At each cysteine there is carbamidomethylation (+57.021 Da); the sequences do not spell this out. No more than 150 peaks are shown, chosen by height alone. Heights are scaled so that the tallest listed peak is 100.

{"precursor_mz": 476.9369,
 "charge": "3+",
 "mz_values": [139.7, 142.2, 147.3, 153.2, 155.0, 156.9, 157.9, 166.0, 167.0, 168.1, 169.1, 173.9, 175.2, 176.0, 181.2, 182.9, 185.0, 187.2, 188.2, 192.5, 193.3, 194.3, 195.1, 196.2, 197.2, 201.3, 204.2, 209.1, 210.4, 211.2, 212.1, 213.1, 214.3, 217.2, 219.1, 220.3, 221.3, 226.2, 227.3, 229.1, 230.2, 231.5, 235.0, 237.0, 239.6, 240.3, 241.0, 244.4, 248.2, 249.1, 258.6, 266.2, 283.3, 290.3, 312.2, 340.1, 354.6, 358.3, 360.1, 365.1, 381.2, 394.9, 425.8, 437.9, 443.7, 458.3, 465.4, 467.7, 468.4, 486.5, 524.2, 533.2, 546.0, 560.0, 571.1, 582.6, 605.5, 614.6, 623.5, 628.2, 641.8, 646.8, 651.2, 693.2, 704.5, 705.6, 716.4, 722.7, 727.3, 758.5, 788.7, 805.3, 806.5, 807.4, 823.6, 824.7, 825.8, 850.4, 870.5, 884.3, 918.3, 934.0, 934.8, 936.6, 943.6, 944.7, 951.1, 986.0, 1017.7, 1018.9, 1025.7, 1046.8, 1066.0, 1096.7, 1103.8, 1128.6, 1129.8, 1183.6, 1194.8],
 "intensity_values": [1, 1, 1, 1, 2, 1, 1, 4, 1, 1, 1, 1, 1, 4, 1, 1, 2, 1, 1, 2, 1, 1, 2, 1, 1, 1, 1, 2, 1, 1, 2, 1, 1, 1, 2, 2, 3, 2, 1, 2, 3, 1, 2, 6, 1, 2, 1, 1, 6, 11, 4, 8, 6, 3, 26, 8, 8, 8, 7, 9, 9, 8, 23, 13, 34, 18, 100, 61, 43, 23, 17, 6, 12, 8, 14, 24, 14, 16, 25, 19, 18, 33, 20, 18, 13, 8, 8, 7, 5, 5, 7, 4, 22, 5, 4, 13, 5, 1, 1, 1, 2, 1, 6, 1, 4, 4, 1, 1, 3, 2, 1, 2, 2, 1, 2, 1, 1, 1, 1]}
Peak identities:
248.2,b2-H2O
249.1,b2-NH3
266.2,b2
290.3,y2
312.2,y5²⁺ or y8-H2O³⁺
354.6,b6²⁺
365.1,b3
394.9,b7-H2O²⁺
467.7,y8-H2O²⁺
468.4,y4-H2O
486.5,y4
524.2,y9-H2O²⁺
533.2,y9²⁺
582.6,y10²⁺
605.5,y5-H2O
623.5,y5
641.8,b11²⁺
646.8,y11²⁺
704.5,y6-H2O
722.7,y6
806.5,b7
807.4,b7+i
823.6,y7
943.6,b8
1046.8,y9-H2O
Proposed sequence: HQVIQTVHPVE(+14.02)K - 0.90
Theoretical neutral mass: 1427.7885 Da; Share of listed intensity explained: 45%; Cleavages seen: 9 of 11; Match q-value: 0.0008; Protein: Activity-dependent neuroprotector homeobox protein (ADNP, Q9H2P0); Position in protein: 647-658; Stretches of unproven order: I4-Q5, P9-V10

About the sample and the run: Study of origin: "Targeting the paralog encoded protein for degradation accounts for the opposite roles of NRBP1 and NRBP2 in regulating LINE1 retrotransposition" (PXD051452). Sample: Homo sapiens. Sample details: strain: MCF-7; material: cells; extract: immunoprecipitate, in-gel trypsin digest. Digestion enzyme: trypsin. Fragment masses are of low resolution, good to about 0.5 m/z.